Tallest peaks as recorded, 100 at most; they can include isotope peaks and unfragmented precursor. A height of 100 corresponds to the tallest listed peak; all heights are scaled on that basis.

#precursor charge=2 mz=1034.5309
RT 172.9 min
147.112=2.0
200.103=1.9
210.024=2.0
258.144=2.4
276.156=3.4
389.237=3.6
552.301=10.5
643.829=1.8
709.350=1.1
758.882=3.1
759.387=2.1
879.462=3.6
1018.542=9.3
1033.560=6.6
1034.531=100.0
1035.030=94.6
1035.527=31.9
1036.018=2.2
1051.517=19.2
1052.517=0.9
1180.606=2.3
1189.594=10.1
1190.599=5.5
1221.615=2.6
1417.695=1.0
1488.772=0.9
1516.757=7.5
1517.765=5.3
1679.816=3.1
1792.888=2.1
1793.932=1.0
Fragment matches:
m/z 147.112: y(1)
m/z 200.103: int. AGA
m/z 258.144: y(2)-H2O
m/z 276.156: y(2)
m/z 389.237: y(3)
m/z 552.301: y(4)
m/z 643.829: b(13)^2+
m/z 709.350: b(14)^2+
m/z 758.882: b(15)^2+
m/z 759.387: b(15)^2+ 13C
m/z 879.462: y(7)
m/z 1018.542: b(10)
m/z 1034.531: parent^2+
m/z 1035.030: parent^2+ 13C
m/z 1035.527: parent^2+ 13C2
m/z 1189.594: b(12)
m/z 1190.599: b(12) 13C
m/z 1417.695: b(14)
m/z 1516.757: b(15)
m/z 1517.765: b(15) 13C
m/z 1679.816: b(16)
m/z 1792.888: b(17)
Possible peptides:
  LTRTEAGAAFGNPMVYLEK (probable, 90%)
Error: +0.6 ppm
Intensity explained: 89%
Cleavages seen: 8 of 18
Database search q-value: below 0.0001
Source protein: Biotin carboxylase (accC, Q88QD6)
Location: 187-205
Precursor neutral mass: 2067.047 Da
Order not shown by the fragments: L1-F10, G11-N12

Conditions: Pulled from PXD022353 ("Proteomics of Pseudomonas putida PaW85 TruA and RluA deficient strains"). In terms of species, the sample is from Pseudomonas putida KT2440. Sample details: strain: PaW85 (KT2440 isogenic); material: whole cells; genotype: truA deletion; medium: M9 glucose + casamino acids; time: mid-log phase. Proteolysis: trypsin. Data acquired on LTQ Orbitrap XL.